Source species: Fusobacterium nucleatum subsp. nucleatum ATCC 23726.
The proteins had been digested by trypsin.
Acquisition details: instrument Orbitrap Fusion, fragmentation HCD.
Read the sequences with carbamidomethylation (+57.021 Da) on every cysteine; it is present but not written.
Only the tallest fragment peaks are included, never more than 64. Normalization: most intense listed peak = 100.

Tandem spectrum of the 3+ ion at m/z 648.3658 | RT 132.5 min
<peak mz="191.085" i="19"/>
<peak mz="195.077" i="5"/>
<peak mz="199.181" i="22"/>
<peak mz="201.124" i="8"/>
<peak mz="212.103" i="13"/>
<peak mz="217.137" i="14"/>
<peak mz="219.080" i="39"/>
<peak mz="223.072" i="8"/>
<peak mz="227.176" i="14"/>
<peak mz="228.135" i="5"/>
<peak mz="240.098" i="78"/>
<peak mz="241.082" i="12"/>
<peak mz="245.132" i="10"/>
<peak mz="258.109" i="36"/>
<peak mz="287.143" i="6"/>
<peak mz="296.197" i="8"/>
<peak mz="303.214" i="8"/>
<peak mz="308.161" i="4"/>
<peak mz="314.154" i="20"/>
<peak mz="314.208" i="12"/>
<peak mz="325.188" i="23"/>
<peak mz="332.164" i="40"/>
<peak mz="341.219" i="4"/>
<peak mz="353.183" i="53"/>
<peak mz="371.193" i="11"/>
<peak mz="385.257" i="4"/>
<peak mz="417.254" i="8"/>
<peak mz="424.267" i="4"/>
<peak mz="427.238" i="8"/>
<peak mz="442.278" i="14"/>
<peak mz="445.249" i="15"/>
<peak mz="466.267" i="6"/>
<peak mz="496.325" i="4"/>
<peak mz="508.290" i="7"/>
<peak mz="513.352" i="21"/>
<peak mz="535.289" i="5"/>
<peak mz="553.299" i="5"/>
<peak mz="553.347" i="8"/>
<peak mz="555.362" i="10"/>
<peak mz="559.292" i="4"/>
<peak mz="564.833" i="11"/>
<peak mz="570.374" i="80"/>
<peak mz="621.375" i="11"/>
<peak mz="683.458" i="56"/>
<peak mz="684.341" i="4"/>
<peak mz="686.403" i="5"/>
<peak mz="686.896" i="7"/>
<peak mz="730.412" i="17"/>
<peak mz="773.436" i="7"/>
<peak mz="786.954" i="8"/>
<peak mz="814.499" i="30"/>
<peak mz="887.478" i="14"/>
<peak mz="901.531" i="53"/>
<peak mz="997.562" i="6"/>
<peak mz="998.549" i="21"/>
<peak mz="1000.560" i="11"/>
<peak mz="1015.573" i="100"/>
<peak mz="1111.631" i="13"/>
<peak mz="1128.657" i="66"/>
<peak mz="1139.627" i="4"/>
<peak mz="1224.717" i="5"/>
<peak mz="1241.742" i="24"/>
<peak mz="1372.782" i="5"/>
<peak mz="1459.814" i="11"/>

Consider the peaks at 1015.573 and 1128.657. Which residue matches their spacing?
The separation is 113.084, consistent with leucine or isoleucine (L/I) at residue mass 113.084.

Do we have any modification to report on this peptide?
No, none.

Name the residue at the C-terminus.
That is lysine (K).

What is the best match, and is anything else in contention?
EQLLSMLLNSMLGPIRK
Posterior probability: 99%

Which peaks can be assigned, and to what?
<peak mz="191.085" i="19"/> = int. SM-CO
<peak mz="195.077" i="5"/> = ?
<peak mz="199.181" i="22"/> = int. LL-CO
<peak mz="201.124" i="8"/> = int. LS
<peak mz="212.103" i="13"/> = ?
<peak mz="217.137" i="14"/> = int. ML-CO
<peak mz="219.080" i="39"/> = int. SM
<peak mz="223.072" i="8"/> = ?
<peak mz="227.176" i="14"/> = int. LL
<peak mz="228.135" i="5"/> = int. LN
<peak mz="240.098" i="78"/> = b2-H2O
<peak mz="241.082" i="12"/> = b2-NH3
<peak mz="245.132" i="10"/> = int. ML
<peak mz="258.109" i="36"/> = b2
<peak mz="287.143" i="6"/> = ?
<peak mz="296.197" i="8"/> = int. LLS-H2O
<peak mz="303.214" i="8"/> = y2
<peak mz="308.161" i="4"/> = ?
<peak mz="314.154" i="20"/> = int. LSM-H2O
<peak mz="314.208" i="12"/> = int. LLS
<peak mz="325.188" i="23"/> = ?
<peak mz="332.164" i="40"/> = int. LSM
<peak mz="341.219" i="4"/> = int. LLN
<peak mz="353.183" i="53"/> = b3-H2O
<peak mz="371.193" i="11"/> = b3
<peak mz="385.257" i="4"/> = ?
<peak mz="417.254" i="8"/> = ?
<peak mz="424.267" i="4"/> = int. GPIR
<peak mz="427.238" i="8"/> = ?
<peak mz="442.278" i="14"/> = ?
<peak mz="445.249" i="15"/> = int. LLSM
<peak mz="466.267" i="6"/> = b4-H2O
<peak mz="496.325" i="4"/> = y4-NH3
<peak mz="508.290" i="7"/> = y9++
<peak mz="513.352" i="21"/> = y4
<peak mz="535.289" i="5"/> = ?
<peak mz="553.299" i="5"/> = b5-H2O
<peak mz="553.347" i="8"/> = y5-NH3
<peak mz="555.362" i="10"/> = ?
<peak mz="559.292" i="4"/> = ?
<peak mz="564.833" i="11"/> = y10++
<peak mz="570.374" i="80"/> = y5
<peak mz="621.375" i="11"/> = y11++
<peak mz="683.458" i="56"/> = y6
<peak mz="684.341" i="4"/> = b6-H2O
<peak mz="686.403" i="5"/> = ?
<peak mz="686.896" i="7"/> = y12++
<peak mz="730.412" i="17"/> = y13++
<peak mz="773.436" i="7"/> = ?
<peak mz="786.954" i="8"/> = y14++
<peak mz="814.499" i="30"/> = y7
<peak mz="887.478" i="14"/> = ?
<peak mz="901.531" i="53"/> = y8
<peak mz="997.562" i="6"/> = y9-H2O
<peak mz="998.549" i="21"/> = y9-NH3
<peak mz="1000.560" i="11"/> = ?
<peak mz="1015.573" i="100"/> = y9
<peak mz="1111.631" i="13"/> = y10-NH3
<peak mz="1128.657" i="66"/> = y10
<peak mz="1139.627" i="4"/> = ?
<peak mz="1224.717" i="5"/> = y11-NH3
<peak mz="1241.742" i="24"/> = y11
<peak mz="1372.782" i="5"/> = y12
<peak mz="1459.814" i="11"/> = y13

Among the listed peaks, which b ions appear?
b2 and b3.

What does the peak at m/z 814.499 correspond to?
m/z 814.499 is y7: the last 7 residues (MLGPIRK), charge 1+.

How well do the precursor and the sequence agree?
The expected m/z is 648.3654, making the error +0.6 ppm.